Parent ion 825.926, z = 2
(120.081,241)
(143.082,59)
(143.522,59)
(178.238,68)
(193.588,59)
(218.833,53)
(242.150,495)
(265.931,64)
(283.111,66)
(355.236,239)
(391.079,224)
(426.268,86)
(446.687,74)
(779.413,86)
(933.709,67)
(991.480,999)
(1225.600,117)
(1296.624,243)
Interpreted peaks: 779.413 = y7; 991.480 = y9 +PD; 1225.600 = y11 +SF; 1296.624 = y12 +A; 143.082 = b1 +[Carbamyl]-V; 242.150 = b2 +V; 355.236 = b3 +L; 426.268 = b4 +A; 120.081 = immonium F
Best match: [Carbamyl]-VVLASFPDLESGFAR
Reliability: low

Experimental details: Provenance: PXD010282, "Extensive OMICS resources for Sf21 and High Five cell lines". The study's record names Spodoptera frugiperda and Trichoplusia ni. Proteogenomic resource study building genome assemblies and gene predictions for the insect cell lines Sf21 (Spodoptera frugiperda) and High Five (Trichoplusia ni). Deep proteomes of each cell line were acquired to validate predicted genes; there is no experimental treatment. Experimental condition: strain: High Five; material: cells; extract: tryptic peptides, high pH reversed-phase prefractionated; method: MaxQuant Andromeda peak list, HCD FTMS. Proteolytic enzyme: trypsin. Charge deconvolution was applied to those fragments whose charge was readable.